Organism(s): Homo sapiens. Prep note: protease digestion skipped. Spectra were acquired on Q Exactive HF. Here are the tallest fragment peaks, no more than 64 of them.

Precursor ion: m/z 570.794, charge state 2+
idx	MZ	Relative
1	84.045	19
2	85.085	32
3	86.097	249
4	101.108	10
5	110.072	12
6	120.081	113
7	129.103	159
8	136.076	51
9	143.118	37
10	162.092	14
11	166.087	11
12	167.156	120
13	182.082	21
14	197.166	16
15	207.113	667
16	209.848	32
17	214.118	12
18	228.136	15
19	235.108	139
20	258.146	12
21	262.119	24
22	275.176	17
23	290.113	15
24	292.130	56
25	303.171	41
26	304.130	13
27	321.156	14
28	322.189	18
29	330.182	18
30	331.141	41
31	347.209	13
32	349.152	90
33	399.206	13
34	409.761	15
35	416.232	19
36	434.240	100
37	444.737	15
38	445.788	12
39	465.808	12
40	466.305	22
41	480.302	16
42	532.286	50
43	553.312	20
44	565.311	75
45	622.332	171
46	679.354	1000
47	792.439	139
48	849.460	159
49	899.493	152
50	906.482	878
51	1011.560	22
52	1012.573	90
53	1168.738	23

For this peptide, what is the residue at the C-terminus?
The residue is phenylalanine (F).

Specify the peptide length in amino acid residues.
Peptide length = 12 residues.

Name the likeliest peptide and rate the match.
SFGGLGGGSVRF
How sure: 99%

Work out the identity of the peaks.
{"imm(L/I)": 86.10, "imm(F)": 120.08, "y1": 166.09, "a2": 207.11, "GGL internal": 228.14, "b2": 235.11, "FGG internal": 262.12, "b3": 292.13, "a4": 321.16, "y2": 322.19, "b4-H2O": 331.14, "b4": 349.15, "y9-H2O^2+": 416.23, "y10-H2O^2+": 444.74, "y5": 565.31, "y6": 622.33, "y7": 679.35, "y8": 792.44, "y9": 849.46, "y10": 906.48}

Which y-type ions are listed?
y1, y2, y5, y6, y7, y8, y9 and y10.